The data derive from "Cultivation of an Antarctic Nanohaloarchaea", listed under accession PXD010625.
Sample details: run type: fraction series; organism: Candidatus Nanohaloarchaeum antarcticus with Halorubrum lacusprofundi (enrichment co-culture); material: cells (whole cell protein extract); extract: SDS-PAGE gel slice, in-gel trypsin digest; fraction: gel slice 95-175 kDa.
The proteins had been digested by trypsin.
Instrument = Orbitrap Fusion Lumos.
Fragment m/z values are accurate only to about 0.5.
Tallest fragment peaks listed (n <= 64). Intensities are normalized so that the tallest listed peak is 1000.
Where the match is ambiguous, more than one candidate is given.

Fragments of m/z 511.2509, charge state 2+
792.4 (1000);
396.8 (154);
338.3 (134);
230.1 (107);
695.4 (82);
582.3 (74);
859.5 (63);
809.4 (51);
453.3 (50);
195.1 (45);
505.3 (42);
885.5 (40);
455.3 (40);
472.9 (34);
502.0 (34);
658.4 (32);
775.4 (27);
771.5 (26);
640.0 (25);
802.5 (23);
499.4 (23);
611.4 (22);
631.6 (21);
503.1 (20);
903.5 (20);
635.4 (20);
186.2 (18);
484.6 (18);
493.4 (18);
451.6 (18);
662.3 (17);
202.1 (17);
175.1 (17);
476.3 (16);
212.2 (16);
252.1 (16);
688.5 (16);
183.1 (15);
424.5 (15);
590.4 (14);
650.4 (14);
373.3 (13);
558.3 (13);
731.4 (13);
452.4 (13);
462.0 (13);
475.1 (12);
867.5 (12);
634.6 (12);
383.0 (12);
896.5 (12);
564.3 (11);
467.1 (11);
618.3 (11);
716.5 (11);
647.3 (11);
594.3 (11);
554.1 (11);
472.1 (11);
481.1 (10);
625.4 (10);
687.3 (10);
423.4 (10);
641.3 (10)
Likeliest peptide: TQPLEDYR (prob. 0.99)
Mods: none
Precursor mass error: -0.4 ppm
Neutral mass: 1020.487 Da
Fragment assignments:
792.4 (1000) y6;
396.8 (154) y6(2+);
338.3 (134) y2;
230.1 (107) b2;
695.4 (82) y5;
582.3 (74) y4;
859.5 (63) ?;
809.4 (51) ?;
453.3 (50) y3;
195.1 (45) ?;
505.3 (42) ?;
885.5 (40) ?;
455.3 (40) ?;
472.9 (34) ?;
502.0 (34) ?;
658.4 (32) ?;
775.4 (27) y6-NH3;
771.5 (26) ?;
640.0 (25) ?;
802.5 (23) ?;
499.4 (23) ?;
611.4 (22) ?;
631.6 (21) ?;
503.1 (20) ?;
903.5 (20) y7-NH3;
635.4 (20) ?;
186.2 (18) ?;
484.6 (18) ?;
493.4 (18) ?;
451.6 (18) ?;
662.3 (17) ?;
202.1 (17) ?;
175.1 (17) ?;
476.3 (16) ?;
212.2 (16) ?;
252.1 (16) ?;
688.5 (16) ?;
183.1 (15) ?;
424.5 (15) ?;
590.4 (14) ?;
650.4 (14) ?;
373.3 (13) ?;
558.3 (13) ?;
731.4 (13) ?;
452.4 (13) ?;
462.0 (13) ?;
475.1 (12) ?;
867.5 (12) ?;
634.6 (12) ?;
383.0 (12) ?;
896.5 (12) ?;
564.3 (11) ?;
467.1 (11) ?;
618.3 (11) ?;
716.5 (11) ?;
647.3 (11) ?;
594.3 (11) ?;
554.1 (11) ?;
472.1 (11) ?;
481.1 (10) ?;
625.4 (10) ?;
687.3 (10) ?;
423.4 (10) ?;
641.3 (10) ?